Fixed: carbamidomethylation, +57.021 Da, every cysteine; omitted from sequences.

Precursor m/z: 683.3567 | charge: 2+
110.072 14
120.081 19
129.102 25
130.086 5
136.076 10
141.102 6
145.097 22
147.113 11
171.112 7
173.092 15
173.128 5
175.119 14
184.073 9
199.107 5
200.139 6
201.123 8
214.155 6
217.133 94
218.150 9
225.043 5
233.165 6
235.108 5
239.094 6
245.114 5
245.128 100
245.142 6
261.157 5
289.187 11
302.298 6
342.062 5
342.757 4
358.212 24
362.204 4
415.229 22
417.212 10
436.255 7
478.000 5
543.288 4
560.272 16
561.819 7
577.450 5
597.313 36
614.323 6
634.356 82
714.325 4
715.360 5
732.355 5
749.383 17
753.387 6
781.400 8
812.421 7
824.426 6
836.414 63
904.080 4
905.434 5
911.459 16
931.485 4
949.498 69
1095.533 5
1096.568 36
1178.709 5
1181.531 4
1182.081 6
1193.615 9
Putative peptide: TAPFLSDPTFAAK (confidence 99%)
Chemical formula: C64H96N14O19
Bonds covered: 10 of 12
Assignments: 147.113: y1 | 218.150: y2 | 289.187: y3 | 436.255: y4 | 634.356: y6 | 749.383: y7 | 836.414: y8 | 949.498: y9 | 1096.568: y10 | 1193.615: y11 | 597.313: y11^2 | 173.092: b2 | 417.212: b4 | 732.355: b7 | 129.102: y1-18 | 130.086: y1-17 | 200.139: y2-18 | 201.123: y2-17 | 931.485: y9-18 | 145.097: a2 | 171.112: int PT-28 | 199.107: int PT | 217.133: int PF-28 | 233.165: int FL-28 | 245.128: int PF | 261.157: int FL | 358.212: int PFL | 560.272: int PFLSD | 120.081: imm. F

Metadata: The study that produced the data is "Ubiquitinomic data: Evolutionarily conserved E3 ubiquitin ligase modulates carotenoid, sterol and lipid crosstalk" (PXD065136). The sample was prepared from Phaffia rhodozyma. Recorded for this sample: strain: CBS 6938; genotype: wild type; material: cells; time: 12 h culture; extract: K-ε-GG ubiquitin remnant peptide enrichment. Proteins were digested with trypsin. Mass spectrometer: Q Exactive HF-X. Fragmentation method: HCD.